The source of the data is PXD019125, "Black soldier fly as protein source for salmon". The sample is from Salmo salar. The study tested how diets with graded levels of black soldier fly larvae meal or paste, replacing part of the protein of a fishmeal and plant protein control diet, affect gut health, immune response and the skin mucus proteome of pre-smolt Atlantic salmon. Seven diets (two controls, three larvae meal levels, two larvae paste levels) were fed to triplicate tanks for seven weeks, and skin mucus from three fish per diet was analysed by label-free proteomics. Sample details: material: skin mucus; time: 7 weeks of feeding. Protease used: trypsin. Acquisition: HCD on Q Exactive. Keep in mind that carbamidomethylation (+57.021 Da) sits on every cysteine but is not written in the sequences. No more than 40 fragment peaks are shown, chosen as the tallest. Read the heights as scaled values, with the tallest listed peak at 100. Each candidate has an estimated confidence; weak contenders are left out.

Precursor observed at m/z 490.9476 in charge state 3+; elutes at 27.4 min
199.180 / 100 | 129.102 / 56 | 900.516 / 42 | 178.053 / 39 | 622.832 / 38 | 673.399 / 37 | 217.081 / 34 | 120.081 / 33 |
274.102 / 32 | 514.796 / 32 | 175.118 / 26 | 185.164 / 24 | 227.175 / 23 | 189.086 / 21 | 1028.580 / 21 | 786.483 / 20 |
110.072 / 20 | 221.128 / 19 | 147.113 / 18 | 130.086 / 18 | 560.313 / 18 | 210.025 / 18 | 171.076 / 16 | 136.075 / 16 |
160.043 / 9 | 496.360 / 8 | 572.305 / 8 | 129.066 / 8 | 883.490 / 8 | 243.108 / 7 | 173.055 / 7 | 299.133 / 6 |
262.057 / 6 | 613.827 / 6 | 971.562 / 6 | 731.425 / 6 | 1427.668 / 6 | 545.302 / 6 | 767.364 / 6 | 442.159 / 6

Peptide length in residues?
Its length is 13 residues.

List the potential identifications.
IITDGANILRQEK (99%)

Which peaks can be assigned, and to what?
199.180 -> a2 | 129.102 -> y1-H2O | 622.832 -> y11++ | 673.399 -> y5 | 217.081 -> int TD | 274.102 -> int TDG | 514.796 -> y9++ | 227.175 -> b2 | 189.086 -> int TD-CO | 1028.580 -> y9 | 786.483 -> y6 | 147.113 -> y1 | 130.086 -> y1-NH3 | 560.313 -> y4 | 572.305 -> y10++ | 129.066 -> int GA | 243.108 -> int GAN | 173.055 -> int DG | 613.827 -> y11-H2O++ | 971.562 -> y8

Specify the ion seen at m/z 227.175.
The annotation at m/z 227.175 is b2, which stands for the first 2 residues (II), charge 1+.

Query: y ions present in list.
y1, y4, y5, y6, y8, y9, y10 and y11.

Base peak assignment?
m/z 199.180 is assigned as a2, that is, the first 2 residues (II), charge 1+, minus CO.

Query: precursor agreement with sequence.
m/z calculated: 490.9473. Resulting error: +0.5 ppm.